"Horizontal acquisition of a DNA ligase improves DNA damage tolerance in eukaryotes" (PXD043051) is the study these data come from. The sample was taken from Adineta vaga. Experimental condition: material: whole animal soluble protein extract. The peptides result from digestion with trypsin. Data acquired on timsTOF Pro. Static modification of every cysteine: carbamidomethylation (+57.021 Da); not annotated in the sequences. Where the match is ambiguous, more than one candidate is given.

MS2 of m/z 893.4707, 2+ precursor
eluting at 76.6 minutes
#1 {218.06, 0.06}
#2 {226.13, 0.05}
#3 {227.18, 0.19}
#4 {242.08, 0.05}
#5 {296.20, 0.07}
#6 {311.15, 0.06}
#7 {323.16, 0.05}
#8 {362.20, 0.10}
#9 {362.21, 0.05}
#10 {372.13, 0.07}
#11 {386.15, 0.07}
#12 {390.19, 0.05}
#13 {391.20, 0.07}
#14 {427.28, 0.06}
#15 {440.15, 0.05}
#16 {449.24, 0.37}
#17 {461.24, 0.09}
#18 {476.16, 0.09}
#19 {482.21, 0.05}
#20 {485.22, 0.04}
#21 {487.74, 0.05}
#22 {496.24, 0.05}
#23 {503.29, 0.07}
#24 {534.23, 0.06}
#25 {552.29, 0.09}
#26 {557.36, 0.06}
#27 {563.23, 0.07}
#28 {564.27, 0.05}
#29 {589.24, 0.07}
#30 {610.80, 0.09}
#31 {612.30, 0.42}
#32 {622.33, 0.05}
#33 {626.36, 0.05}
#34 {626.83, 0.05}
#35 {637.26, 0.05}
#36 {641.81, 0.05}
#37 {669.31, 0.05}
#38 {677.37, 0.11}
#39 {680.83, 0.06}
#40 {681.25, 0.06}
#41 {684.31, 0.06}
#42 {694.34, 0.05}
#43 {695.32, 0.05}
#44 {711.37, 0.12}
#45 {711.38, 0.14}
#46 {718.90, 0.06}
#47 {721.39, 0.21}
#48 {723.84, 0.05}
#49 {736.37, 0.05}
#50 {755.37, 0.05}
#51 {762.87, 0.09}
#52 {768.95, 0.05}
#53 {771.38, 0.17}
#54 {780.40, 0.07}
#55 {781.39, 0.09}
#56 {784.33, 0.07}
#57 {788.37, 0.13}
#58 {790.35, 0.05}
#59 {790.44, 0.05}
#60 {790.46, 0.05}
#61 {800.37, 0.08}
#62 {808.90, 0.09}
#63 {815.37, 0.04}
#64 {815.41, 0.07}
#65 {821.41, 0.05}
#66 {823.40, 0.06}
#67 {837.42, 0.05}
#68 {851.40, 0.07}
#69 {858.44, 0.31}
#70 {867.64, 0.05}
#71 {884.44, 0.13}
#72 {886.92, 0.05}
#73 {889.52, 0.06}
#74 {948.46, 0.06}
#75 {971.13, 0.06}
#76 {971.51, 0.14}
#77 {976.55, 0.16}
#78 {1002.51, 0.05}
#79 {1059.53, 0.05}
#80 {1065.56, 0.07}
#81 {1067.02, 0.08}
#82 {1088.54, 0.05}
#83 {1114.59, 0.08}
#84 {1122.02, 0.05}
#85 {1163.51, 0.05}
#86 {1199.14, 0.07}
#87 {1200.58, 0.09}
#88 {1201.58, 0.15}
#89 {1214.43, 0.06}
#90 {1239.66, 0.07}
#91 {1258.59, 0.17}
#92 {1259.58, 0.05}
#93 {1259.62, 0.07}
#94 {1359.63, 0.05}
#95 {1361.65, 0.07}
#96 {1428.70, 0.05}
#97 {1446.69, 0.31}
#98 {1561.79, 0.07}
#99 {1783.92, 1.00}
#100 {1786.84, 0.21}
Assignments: 362.20 -> y3+, 449.24 -> y4+, 612.30 -> y5+, 711.37 -> y6+, 858.44 -> y7+, 971.51 -> y8+, 1201.58 -> y10+, 1258.59 -> y11+, 1359.63 -> y12+, 1446.69 -> y13+, 723.84 -> y13++, 227.18 -> b2+, 815.41 -> b8+, 694.34 -> y6-NH3+, 771.38 -> y14-H2O++
Proposed sequence: LLLSTGDDIFVYSTNK
ID confidence: 99%
Elemental formula: C81H128N18O27
Calculated monoisotopic mass: 1784.9196 Da
Explained intensity: 28%
Order not shown by the fragments: T14-K16